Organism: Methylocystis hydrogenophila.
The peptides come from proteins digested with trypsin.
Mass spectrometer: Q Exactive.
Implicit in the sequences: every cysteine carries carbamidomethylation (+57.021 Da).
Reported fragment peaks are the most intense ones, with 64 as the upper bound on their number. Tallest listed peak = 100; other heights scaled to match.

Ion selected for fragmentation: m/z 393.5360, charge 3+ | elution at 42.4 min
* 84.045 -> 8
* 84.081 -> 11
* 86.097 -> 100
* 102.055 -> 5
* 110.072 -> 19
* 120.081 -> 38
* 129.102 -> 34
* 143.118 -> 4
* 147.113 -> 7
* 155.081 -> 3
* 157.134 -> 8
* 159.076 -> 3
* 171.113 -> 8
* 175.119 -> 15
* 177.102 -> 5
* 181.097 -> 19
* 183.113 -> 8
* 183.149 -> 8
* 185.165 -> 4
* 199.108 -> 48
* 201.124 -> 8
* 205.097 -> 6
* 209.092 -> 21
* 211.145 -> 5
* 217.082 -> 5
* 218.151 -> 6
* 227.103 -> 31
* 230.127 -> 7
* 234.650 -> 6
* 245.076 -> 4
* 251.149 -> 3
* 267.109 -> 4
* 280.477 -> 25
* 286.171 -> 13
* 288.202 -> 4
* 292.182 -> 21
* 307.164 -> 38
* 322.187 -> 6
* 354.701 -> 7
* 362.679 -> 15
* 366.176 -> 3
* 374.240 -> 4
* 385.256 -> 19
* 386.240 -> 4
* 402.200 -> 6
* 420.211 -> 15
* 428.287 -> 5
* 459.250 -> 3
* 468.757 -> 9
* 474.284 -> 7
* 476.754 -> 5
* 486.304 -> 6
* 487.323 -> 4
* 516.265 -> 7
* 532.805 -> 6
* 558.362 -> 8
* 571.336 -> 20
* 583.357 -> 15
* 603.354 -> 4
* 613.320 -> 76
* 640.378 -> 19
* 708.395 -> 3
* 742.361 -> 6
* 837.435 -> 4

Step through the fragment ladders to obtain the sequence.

The precursor appears at m/z 393.5360 with charge 3+; its neutral mass is 1177.586 Da.

y series, C-terminal residue first, counted from water plus a proton (19.018):
y1 175.119: +156.101 = R
y2 322.187: +147.068 = F
y3 459.250: +137.063 = H
y4 516.265: +57.015 = G
y5 613.320: +97.055 = P
y6 742.361: +129.041 = E
MH+ - last y ion: 436.23 = a stretch of undetermined residues

What the steps support is <436.23>EPGHFR; they leave the rest open.

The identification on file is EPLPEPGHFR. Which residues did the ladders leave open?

EPLP weighs 436.232, for the gap of 436.23.
The peptide's calculated mass is 1177.588 Da.

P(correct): 0.99
Annotated peaks: 84.05 [immonium E-H2O], 86.10 [immonium L/I], 102.06 [a1], 110.07 [immonium H], 120.08 [immonium F], 155.08 [internal-PG], 175.12 [y1], 183.15 [internal-PL-CO], 199.11 [a2], 209.09 [b2-H2O], 211.15 [internal-PL], 227.10 [b2], 230.13 [y3^2], 280.48 [y7^3], 307.16 [y5^2], 322.19 [y2], 362.68 [y6-H2O^2], 420.21 [y7^2], 459.25 [y3], 476.75 [y8^2], 516.27 [y4], 613.32 [y5], 742.36 [y6]